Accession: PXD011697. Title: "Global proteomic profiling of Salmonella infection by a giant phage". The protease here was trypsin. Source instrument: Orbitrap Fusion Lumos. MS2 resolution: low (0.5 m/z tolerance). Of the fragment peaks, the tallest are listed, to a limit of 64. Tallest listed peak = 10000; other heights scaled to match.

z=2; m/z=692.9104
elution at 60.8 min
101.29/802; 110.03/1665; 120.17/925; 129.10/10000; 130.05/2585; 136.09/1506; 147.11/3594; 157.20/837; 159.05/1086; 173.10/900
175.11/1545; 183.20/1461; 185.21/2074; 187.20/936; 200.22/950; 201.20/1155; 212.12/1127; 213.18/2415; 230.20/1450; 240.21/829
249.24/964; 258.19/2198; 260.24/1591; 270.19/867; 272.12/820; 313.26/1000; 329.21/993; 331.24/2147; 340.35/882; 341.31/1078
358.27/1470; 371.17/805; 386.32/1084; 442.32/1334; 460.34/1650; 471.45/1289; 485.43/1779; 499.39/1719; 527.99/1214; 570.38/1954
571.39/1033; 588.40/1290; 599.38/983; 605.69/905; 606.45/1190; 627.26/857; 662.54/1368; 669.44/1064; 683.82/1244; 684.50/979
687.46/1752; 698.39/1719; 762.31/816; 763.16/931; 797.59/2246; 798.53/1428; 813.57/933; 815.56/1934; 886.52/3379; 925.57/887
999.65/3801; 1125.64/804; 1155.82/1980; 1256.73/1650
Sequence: KTGVLAQVQEALK
Probability correct: 99%
Formula: C61H109N17O19
Precursor mass error: -1.7 ppm
Intensity explained: 59%
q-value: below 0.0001
Neutral mass: 1383.806 Da
Order taken from the database: G3-V4
Fragment matches:
101.29/802 n/a; 110.03/1665 n/a; 120.17/925 n/a; 129.10/10000 y1-H2O; 130.05/2585 n/a; 136.09/1506 n/a; 147.11/3594 y1; 157.20/837 n/a; 159.05/1086 n/a; 173.10/900 n/a
175.11/1545 n/a; 183.20/1461 n/a; 185.21/2074 n/a; 187.20/936 n/a; 200.22/950 n/a; 201.20/1155 n/a; 212.12/1127 b2-H2O; 213.18/2415 b2-NH3; 230.20/1450 b2; 240.21/829 n/a
249.24/964 n/a; 258.19/2198 n/a; 260.24/1591 y2; 270.19/867 b3-NH3; 272.12/820 n/a; 313.26/1000 y3-H2O; 329.21/993 n/a; 331.24/2147 y3; 340.35/882 n/a; 341.31/1078 n/a
358.27/1470 a4; 371.17/805 n/a; 386.32/1084 b4; 442.32/1334 y4-H2O; 460.34/1650 y4; 471.45/1289 a5; 485.43/1779 n/a; 499.39/1719 b5; 527.99/1214 n/a; 570.38/1954 b6
571.39/1033 n/a; 588.40/1290 y5; 599.38/983 n/a; 605.69/905 n/a; 606.45/1190 n/a; 627.26/857 n/a; 662.54/1368 n/a; 669.44/1064 y6-H2O; 683.82/1244 prec-H2O(2+); 684.50/979 n/a
687.46/1752 y6; 698.39/1719 b7; 762.31/816 n/a; 763.16/931 n/a; 797.59/2246 b8; 798.53/1428 n/a; 813.57/933 n/a; 815.56/1934 y7; 886.52/3379 y8; 925.57/887 b9
999.65/3801 y9; 1125.64/804 b11; 1155.82/1980 y11; 1256.73/1650 y12